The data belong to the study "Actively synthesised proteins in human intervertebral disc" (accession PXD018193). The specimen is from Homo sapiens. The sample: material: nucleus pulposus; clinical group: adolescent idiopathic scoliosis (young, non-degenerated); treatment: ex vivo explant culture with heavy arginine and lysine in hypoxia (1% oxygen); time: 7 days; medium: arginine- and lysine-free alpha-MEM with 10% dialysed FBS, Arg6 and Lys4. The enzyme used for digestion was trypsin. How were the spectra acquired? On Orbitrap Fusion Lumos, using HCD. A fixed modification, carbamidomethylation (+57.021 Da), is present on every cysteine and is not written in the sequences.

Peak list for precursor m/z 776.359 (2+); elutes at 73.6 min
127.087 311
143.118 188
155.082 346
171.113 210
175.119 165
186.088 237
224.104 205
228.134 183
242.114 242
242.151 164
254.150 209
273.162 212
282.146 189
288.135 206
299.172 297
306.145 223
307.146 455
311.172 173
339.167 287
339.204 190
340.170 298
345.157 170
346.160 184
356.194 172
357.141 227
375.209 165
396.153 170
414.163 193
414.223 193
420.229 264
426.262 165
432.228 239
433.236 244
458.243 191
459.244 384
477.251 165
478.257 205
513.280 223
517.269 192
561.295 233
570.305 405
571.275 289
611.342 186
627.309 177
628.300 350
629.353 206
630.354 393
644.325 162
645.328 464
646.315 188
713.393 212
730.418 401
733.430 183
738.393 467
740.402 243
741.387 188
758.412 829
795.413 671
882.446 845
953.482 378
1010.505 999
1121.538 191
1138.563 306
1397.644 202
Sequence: GPSGDQGASGPAGPSGPR
Posterior probability: 99%
Modified residues: none; Formula: C62H98N22O25; Explained intensity: 38%; Cleavages seen: 11 of 17; Protein: Collagen alpha-1(II) chain (COL2A1, P02458); Location: 1146-1163; Neutral mass: 1550.703 Da; Peptide ends: one end was not made by the enzyme; Stretches of unproven order: G1-P2, G4-D5, P11-A12, P14-P17
Fragment assignments: 1010.505 (y_12) | 882.446 (y_10) | 795.413 (y_9) | 738.393 (y_8) | 570.305 (y_6) | 953.482 (y_11) | 155.082 (b_2) | 127.087 (a_2) | 1138.563 (y_13) | 339.167 (internal-PSGP) | 242.114 (b_3) | 357.141 (internal-PSGD) | 513.280 (y_5) | 224.104 (b_3-18) | 1397.644 (y_16) | 414.163 (b_5) | 1121.538 (y_13-17) | 396.153 (b_5-18) | 175.119 (y_1)